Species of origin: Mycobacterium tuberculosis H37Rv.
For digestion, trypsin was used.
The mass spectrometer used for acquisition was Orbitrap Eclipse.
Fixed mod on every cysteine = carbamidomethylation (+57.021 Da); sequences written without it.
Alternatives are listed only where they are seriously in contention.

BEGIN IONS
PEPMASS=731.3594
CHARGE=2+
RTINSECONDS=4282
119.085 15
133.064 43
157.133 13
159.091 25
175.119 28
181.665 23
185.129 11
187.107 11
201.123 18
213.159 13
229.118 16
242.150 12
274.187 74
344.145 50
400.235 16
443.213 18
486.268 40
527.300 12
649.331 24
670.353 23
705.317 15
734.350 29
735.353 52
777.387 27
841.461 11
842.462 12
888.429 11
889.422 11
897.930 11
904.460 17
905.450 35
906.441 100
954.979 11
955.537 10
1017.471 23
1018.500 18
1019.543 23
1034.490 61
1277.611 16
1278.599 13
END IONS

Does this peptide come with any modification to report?
The answer is no.

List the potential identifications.
LAGWQEQYPDVR [very high]

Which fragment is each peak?
906.441 -> y(7), 274.187 -> y(2), 1034.490 -> y(8), 486.268 -> y(4), 175.119 -> y(1), 777.387 -> y(6), 159.091 -> imm(W), 649.331 -> y(5), 1017.471 -> y(8)-NH3, 157.133 -> a(2), 242.150 -> b(3), 888.429 -> y(7)-H2O, 185.129 -> b(2)
Apparently also in the isolation window: VEDVLGLPQNTM[Oxidation]K/2 at m/z 730.38, with 229.118 -> b(2), 344.145 -> b(3), 443.213 -> b(4), 734.350 -> y(6), 904.460 -> y(8)